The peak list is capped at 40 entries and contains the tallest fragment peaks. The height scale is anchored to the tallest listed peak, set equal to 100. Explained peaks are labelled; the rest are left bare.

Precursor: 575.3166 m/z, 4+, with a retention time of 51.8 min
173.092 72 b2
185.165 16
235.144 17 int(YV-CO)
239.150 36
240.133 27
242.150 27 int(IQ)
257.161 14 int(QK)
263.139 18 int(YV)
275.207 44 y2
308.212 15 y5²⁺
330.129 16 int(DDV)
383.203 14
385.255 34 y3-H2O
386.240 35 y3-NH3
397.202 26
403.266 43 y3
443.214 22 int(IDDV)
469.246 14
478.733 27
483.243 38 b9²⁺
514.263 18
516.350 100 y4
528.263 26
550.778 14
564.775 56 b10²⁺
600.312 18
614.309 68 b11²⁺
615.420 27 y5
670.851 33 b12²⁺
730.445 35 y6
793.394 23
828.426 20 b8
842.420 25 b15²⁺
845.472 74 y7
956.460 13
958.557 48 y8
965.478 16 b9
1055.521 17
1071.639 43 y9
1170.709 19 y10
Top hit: TAADNKNIHYVIIDDVIQKK [secure]
Modifications: none | Chemical formula: C102H168N28O32 | Backbone bonds with an ion: 12 of 19 | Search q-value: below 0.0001 | Order taken from the database: T1-A2, A3-I8

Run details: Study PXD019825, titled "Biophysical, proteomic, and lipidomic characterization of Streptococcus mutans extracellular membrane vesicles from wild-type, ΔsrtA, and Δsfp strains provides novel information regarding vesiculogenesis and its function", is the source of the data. The sample under study is from Streptococcus mutans serotype C. Sample conditions: material: cytoplasmic membrane; medium: Terleckyj defined medium; genotype: srtA deletion. The protein sample was treated with trypsin for digestion. The mass spectrometer was Q Exactive HF.